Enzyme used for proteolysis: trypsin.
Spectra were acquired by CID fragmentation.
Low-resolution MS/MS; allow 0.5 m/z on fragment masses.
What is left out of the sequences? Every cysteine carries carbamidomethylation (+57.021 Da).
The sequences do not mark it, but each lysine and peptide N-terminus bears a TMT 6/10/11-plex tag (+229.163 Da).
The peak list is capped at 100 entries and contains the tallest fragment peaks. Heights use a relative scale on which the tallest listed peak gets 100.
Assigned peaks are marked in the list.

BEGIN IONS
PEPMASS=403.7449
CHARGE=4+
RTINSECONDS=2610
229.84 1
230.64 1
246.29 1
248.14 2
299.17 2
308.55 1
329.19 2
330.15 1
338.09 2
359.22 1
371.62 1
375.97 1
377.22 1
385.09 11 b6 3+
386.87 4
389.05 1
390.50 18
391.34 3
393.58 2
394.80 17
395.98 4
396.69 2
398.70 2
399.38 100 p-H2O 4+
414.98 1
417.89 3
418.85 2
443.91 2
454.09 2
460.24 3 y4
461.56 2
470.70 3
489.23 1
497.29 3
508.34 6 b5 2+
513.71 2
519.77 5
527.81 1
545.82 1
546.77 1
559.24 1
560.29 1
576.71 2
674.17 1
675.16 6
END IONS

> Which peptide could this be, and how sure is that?
EGKLEHTLAR
Estimated probability: 98%